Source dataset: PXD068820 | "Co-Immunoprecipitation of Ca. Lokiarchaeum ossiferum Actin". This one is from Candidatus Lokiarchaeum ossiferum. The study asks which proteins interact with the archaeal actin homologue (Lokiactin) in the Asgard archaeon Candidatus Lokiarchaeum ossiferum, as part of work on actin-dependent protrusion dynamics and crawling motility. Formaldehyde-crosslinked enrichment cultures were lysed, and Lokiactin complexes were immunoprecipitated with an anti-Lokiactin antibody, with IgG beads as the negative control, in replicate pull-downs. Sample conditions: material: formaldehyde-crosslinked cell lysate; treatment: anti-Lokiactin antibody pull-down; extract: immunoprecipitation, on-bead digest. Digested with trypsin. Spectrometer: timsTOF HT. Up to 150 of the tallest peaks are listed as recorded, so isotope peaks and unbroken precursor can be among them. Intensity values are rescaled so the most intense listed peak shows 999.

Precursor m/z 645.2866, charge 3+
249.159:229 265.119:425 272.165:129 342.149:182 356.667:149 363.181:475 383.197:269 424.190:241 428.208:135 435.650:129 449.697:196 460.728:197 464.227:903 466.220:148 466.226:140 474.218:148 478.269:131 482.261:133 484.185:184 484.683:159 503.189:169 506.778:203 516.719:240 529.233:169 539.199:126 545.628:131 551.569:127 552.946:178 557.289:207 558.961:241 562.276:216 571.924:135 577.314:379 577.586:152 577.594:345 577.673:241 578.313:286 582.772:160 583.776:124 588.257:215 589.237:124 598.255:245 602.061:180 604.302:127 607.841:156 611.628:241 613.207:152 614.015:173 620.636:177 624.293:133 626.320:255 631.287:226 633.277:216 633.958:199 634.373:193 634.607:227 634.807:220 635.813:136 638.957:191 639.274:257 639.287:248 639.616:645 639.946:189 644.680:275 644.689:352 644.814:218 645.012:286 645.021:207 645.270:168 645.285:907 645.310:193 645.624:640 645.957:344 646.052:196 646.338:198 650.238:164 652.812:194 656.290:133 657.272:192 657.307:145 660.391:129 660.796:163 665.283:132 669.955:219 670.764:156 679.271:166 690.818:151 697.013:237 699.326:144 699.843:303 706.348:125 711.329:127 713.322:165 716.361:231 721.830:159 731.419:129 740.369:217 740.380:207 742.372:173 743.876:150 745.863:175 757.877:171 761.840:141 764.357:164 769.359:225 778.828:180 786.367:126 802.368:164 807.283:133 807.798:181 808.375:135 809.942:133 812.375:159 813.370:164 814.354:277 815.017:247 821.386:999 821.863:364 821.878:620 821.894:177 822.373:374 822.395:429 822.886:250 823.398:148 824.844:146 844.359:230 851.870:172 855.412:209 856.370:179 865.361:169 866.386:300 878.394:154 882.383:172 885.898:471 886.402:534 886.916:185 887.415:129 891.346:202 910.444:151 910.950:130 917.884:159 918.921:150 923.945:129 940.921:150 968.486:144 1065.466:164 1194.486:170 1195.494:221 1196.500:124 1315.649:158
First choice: YENMQHYLDYLTGMR (prob. 99%)
Modified residues: none; Monoisotopic mass: 1932.8499 Da; Precursor error: -6.1 ppm; Intensity explained: 24%; Protein: Metallo-beta-lactamase domain-containing protein (NEF87_003180, A0ABY6HTY6); Residues: 220-234; Protein's organism: Candidatus Lokiarchaeum; Measured neutral mass: 1932.838 Da
Fragment ions:
y13^2	821.386
y4	464.227
prec-NH3^3	639.616
y14^2 iso1	886.402
y3	363.181
y14^2	885.898
a2	265.119
y5	577.314
prec-H2O^3	639.287
b9 iso1	1195.494
y10^2	634.807
y7	855.412
y6	740.380
prec-NH3^3 iso1	639.946
y13^2 iso1	821.894
b9	1194.486
int(ENMQ)	503.189
b10^2	679.271
y12^2	764.357
y13-H2O^2	812.375
b10-NH3^2	670.764
y8	968.486
y7^2	428.208
b9-NH3^2	589.237
b9 iso2	1196.500